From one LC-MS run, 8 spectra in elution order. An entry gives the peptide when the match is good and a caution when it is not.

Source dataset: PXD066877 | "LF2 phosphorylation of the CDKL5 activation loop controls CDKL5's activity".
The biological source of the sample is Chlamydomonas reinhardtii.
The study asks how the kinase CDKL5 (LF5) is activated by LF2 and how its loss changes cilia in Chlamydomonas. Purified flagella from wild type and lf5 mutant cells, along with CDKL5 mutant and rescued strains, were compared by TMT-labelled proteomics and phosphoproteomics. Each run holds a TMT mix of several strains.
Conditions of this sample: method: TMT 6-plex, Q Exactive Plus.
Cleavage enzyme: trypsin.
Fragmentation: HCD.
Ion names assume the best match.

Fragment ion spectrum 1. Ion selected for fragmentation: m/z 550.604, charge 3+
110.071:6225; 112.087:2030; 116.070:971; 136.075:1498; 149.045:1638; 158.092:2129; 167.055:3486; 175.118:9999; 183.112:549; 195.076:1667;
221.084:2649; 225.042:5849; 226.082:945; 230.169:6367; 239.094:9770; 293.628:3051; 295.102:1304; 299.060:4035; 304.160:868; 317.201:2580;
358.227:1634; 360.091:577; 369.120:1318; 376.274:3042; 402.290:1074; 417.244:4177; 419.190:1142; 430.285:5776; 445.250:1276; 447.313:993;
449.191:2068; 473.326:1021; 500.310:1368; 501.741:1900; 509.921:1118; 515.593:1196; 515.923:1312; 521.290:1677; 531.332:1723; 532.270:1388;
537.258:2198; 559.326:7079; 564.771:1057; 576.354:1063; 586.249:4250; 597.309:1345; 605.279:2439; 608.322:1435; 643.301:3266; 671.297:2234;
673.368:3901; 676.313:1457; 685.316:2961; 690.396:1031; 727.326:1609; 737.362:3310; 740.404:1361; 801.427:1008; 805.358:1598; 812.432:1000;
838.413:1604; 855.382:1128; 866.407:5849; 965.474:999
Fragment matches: 110.071 imm H, 112.087 imm R-NH3, 136.075 imm Y, 158.092 y1-NH3, 175.118 y1, 230.169 cleaved tag, 293.628 y4++, 358.227 b1, 449.191 y3, 521.290 b2, 586.249 y4, 608.322 b3, 685.316 y5, 737.362 b4, 838.413 a5, 866.407 b5, 965.474 b6
Best match: [TMT6plex]-QYSEQ[Deamidated]VVHNC[Carbamidomethyl]R
Match confidence: 0.90
Measured neutral mass: 1648.790 Da

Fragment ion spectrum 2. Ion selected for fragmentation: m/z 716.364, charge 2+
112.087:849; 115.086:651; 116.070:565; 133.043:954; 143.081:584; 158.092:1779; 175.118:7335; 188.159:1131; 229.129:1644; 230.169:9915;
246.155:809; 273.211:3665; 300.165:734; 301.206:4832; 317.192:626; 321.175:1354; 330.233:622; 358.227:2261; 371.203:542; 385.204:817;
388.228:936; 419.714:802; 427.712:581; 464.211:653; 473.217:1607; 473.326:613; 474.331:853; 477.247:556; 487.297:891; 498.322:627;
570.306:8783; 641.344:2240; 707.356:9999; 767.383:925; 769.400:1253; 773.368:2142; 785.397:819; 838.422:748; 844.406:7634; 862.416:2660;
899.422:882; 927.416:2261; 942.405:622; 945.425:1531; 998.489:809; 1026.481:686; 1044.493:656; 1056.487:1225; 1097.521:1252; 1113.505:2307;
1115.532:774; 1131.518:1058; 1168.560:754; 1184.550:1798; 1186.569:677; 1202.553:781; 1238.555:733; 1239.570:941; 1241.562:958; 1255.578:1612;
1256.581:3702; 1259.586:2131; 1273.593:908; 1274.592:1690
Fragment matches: no ion series assigned
Best match: unknown
Measured neutral mass: 1430.713 Da

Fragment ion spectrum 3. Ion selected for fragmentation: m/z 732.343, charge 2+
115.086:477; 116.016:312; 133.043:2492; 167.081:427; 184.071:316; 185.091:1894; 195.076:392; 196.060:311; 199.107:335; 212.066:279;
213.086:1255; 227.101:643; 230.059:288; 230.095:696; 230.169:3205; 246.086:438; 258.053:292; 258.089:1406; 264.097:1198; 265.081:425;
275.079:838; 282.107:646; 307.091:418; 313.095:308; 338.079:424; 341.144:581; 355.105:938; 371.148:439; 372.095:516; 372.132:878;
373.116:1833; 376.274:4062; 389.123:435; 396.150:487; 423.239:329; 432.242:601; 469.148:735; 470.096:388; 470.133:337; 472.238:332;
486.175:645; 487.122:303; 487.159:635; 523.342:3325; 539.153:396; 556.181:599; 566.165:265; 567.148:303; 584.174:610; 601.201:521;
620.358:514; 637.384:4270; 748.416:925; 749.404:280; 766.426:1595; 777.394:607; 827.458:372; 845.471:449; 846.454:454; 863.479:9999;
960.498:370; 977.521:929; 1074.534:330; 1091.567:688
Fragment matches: 133.043 imm C(cam), 185.091 a2, 195.076 b2-H2O, 199.107 internal PE-CO, 213.086 b2, 227.101 internal PE, 230.095 internal PC[Carbamidomethyl]-CO, 230.169 cleaved tag, 258.089 internal PC[Carbamidomethyl], 275.079 internal C[Carbamidomethyl]N, 341.144 internal NPE, 355.105 b3-H2O, 372.132 internal PC[Carbamidomethyl]N, 373.116 b3, 376.274 y1, 389.123 internal C[Carbamidomethyl]NN, 423.239 y5-H2O++, 432.242 y5++, 469.148 b4-H2O, 470.133 b4-NH3, 486.175 internal PC[Carbamidomethyl]NN, 487.159 b4, 523.342 y2, 584.174 b5-NH3, 601.201 b5, 620.358 y3-NH3, 637.384 y3, 748.416 y4-H2O, 749.404 y4-NH3, 766.426 y4, 845.471 y5-H2O, 846.454 y5-NH3, 863.479 y5, 960.498 y6-NH3, 977.521 y6, 1074.534 y7-NH3, 1091.567 y7
Best match: DPC[Carbamidomethyl]NNPENFK[TMT6plex]
Match confidence: 0.99
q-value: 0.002
Measured neutral mass: 1462.671 Da

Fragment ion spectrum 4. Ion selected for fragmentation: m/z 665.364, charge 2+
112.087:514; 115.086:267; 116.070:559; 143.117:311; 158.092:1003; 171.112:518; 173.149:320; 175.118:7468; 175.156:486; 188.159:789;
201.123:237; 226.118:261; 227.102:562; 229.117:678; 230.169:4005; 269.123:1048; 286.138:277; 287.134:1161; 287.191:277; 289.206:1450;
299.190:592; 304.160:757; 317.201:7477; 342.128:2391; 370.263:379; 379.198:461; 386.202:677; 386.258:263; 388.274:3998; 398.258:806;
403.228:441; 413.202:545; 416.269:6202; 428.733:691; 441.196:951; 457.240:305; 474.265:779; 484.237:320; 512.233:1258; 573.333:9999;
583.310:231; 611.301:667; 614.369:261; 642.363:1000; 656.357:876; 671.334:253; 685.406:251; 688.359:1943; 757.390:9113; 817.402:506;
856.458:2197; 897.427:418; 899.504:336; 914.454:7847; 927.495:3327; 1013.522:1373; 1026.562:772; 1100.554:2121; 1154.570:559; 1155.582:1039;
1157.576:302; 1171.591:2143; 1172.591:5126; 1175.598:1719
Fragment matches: 112.087 imm R-NH3, 143.117 internal VA-CO, 158.092 y1-NH3, 171.112 internal VA, 175.118 y1, 201.123 internal VE-CO, 227.102 internal PE, 229.117 internal VE, 230.169 cleaved tag, 286.138 internal DVA, 287.134 y2-NH3, 289.206 a1, 304.160 y2, 317.201 b1, 342.128 internal PED, 386.202 y3-NH3, 388.274 a2, 398.258 b2-H2O, 403.228 y3, 416.269 b2, 441.196 internal VPED, 457.240 y4-NH3, 474.265 y4, 512.233 internal PEDVA, 573.333 y5, 611.301 internal PEDVAV, 614.369 a4, 642.363 b4, 656.357 precursor-H2O++, 671.334 y6-NH3, 688.359 y6, 757.390 b5, 817.402 y7, 856.458 b6, 897.427 y8-NH3, 899.504 a7, 914.454 y8, 927.495 b7, 1013.522 y9, 1026.562 b8
Best match: [TMT6plex]-SVPEDVAVER
Match confidence: 0.99
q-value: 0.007
Measured neutral mass: 1328.713 Da

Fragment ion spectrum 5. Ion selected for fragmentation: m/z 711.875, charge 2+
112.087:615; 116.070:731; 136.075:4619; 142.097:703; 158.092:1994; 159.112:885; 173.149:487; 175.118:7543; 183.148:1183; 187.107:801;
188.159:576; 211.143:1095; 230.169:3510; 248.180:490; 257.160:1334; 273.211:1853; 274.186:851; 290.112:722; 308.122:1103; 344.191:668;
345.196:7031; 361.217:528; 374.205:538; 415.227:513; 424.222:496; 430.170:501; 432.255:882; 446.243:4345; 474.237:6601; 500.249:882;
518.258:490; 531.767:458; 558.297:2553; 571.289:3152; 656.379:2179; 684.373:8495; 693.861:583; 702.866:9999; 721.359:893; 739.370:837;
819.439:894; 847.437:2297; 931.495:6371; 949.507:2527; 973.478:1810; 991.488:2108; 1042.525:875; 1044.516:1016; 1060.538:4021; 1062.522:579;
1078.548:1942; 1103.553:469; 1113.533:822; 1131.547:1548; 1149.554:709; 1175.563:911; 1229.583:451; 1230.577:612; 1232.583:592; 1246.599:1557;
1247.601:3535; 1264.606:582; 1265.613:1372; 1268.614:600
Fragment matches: no ion series assigned
Best match: unassigned
Measured neutral mass: 1421.735 Da

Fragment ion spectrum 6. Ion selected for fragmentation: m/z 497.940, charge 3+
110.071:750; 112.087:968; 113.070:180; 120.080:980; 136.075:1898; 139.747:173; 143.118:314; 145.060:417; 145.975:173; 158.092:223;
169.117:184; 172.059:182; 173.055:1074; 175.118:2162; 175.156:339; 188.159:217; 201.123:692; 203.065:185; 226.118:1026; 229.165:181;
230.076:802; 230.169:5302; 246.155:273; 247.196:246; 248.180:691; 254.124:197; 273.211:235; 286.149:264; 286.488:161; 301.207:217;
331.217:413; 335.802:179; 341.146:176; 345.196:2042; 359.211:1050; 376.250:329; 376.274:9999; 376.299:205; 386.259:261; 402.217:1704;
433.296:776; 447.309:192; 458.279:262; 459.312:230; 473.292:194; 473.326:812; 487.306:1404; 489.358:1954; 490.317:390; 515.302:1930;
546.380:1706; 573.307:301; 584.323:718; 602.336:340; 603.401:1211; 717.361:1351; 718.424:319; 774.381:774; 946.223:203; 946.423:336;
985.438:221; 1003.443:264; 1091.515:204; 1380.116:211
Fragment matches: 145.060 internal DG-CO, 173.055 internal DG, 201.123 internal IS, 203.065 internal SD, 230.076 internal GN[Deamidated]G, 230.169 cleaved tag, 345.196 b1, 376.274 y1, 402.217 b2, 487.306 a3, 489.358 y2, 515.302 b3, 546.380 y3, 584.323 b4-H2O, 602.336 b4, 603.401 y4, 717.361 b5, 718.424 y5, 774.381 b6, 946.423 b8, 985.438 b9-H2O, 1003.443 b9
Best match: [TMT6plex]-DGISDGN[Deamidated]GGLK[TMT6plex]
Match confidence: 0.99
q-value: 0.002
Measured neutral mass: 1490.798 Da

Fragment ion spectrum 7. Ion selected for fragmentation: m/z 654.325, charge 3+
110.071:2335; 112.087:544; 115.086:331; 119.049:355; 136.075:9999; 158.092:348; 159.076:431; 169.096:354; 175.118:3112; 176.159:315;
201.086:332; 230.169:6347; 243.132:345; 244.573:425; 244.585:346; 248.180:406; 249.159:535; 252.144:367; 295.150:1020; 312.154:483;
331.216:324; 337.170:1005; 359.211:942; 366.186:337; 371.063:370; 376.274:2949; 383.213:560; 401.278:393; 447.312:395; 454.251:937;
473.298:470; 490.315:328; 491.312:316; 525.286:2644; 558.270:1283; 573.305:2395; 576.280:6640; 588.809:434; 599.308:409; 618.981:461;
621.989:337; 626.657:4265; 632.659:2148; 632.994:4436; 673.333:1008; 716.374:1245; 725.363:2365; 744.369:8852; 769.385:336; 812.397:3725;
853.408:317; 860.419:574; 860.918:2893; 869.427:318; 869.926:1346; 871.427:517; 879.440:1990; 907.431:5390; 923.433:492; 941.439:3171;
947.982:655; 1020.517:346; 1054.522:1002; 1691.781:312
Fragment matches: no ion series assigned
Best match: no peptide assigned
Measured neutral mass: 1959.953 Da

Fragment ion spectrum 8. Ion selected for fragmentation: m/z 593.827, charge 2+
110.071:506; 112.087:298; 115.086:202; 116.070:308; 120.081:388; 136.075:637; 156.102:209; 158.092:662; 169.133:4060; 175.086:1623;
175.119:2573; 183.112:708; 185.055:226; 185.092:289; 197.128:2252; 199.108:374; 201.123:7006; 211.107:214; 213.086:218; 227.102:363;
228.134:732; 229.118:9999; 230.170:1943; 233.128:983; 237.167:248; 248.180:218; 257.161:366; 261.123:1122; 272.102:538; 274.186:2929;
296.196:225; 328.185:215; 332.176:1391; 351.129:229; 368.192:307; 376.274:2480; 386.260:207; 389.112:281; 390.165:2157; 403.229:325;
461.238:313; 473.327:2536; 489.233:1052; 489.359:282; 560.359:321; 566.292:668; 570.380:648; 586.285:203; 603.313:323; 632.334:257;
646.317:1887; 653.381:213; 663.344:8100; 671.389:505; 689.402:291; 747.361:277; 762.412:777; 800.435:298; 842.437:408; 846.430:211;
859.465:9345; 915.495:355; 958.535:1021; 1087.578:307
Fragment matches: 112.087 imm R-NH3, 136.075 imm Y, 158.092 y1-NH3, 169.133 internal VP-CO, 175.119 y1, 197.128 internal VP, 201.123 a2, 211.107 b2-H2O, 229.118 b2, 233.128 internal PY-CO, 257.161 y2-NH3, 261.123 internal PY, 274.186 y2, 296.196 internal VPV, 328.185 b3, 332.176 y5++, 390.165 internal PYE, 403.229 y3, 489.233 internal VPYE, 566.292 y4, 586.285 internal PVPYE, 646.317 y5-NH3, 663.344 y5, 762.412 y6, 842.437 y7-NH3, 859.465 y7, 958.535 y8, 1087.578 y9
Best match: VEVPVPYEVR
Match confidence: 0.99
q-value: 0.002
Measured neutral mass: 1185.639 Da